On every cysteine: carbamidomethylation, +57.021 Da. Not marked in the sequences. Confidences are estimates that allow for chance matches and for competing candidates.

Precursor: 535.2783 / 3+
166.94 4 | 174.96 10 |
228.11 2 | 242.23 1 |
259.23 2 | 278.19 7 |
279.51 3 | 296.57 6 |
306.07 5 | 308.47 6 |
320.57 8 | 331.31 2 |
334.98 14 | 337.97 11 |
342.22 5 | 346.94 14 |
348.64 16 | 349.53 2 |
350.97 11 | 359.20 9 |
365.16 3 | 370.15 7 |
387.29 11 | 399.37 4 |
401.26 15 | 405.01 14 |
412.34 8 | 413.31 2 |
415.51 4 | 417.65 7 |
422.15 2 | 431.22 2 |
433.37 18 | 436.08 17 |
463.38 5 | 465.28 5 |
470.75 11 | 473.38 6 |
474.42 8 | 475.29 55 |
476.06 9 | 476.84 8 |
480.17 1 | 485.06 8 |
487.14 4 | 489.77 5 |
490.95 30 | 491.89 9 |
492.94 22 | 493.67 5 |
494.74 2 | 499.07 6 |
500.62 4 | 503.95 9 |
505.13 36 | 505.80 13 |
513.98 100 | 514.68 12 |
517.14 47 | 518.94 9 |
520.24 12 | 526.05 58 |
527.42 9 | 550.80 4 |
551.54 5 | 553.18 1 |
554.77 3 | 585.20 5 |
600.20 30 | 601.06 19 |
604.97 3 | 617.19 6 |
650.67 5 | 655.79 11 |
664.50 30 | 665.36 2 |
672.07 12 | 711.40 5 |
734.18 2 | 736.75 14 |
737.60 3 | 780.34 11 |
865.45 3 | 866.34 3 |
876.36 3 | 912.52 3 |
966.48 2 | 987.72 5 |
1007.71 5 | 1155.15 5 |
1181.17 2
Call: M(+15.99)EQVLYLGSYTKR
Probability correct: 90%
Calculated mass: 1602.8076 Da
Precursor mass error: +3.4 ppm
Source protein: 6-phosphogluconolactonase (C8U37_105129, A0A2T5IN36)
Location: 1-13
Taxon: Trichococcus patagoniensis
Observed mass: 1602.813 Da
Order taken from the database: M1-E2, S9-K12
Explained peaks: 174.96 -> y1, 387.29 -> y3-NH3 or b3-H2O, 405.01 -> b3, 475.29 -> b8++, 487.14 -> b4-NH3, 550.80 -> y9++, 600.20 -> y10++ or b5-NH3, 617.19 -> b5, 664.50 -> y11++, 711.40 -> y6, 780.34 -> b6, 987.72 -> y8

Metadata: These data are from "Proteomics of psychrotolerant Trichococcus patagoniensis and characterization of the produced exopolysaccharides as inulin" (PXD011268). organism=Trichococcus patagoniensis. Sample conditions: strain: DSM 18806T; material: cells; treatment: growth at 30 °C; extract: French press lysate, in-gel tryptic digest; fraction: gel slice c. The proteins underwent trypsin digestion. The peptide ions were fragmented by CID; the mass spectrometer was LTQ Orbitrap. Fragment masses are of low resolution, good to about 0.5 m/z.